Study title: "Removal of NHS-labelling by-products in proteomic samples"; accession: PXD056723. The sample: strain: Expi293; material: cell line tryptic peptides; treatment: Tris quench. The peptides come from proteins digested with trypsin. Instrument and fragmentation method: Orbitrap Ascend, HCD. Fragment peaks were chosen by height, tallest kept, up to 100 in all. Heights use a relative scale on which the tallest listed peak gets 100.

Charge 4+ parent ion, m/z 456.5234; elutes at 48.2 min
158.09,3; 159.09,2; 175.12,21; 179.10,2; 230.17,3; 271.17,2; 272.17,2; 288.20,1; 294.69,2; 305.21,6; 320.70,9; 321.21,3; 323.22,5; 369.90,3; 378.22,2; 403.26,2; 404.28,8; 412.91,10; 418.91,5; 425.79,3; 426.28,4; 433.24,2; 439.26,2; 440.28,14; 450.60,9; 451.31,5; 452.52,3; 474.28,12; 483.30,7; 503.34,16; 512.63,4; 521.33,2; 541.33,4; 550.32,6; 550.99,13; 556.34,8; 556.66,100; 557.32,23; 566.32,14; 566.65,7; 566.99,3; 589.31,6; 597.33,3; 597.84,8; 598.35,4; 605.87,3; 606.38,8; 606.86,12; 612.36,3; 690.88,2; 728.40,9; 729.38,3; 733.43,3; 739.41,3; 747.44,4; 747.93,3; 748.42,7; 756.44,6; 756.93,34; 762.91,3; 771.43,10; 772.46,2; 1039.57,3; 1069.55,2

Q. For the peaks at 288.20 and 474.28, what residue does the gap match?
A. The separation is 186.08, consistent with tryptophan (W) at residue mass 186.08.

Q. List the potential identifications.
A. [TMTpro]-K[TMTpro]NNLRDWLR - very strong

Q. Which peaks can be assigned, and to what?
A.
| m/z | ion |
|---|---|
| 175.12 | y1+ |
| 288.20 | y2+ |
| 474.28 | y3+ |
| 589.31 | y4+ |
| 426.28 | b2++ |
| 483.30 | b3++ |
| 450.60 | b6+++ |
| 512.63 | b7+++ |
| 550.32 | b8+++ |
| 158.09 | y1-NH3+ |
| 271.17 | y2-NH3+ |
| 1069.55 | y8-NH3+ |
| 159.09 | imm(W) |
| 305.21 | cleaved tag |

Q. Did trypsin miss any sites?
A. 2 found, after K1 and R5.

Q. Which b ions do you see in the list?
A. b2, b3, b6, b7 and b8.

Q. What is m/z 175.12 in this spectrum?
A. m/z 175.12 is labelled y1+, which refers to the last residue (R), charge 1+.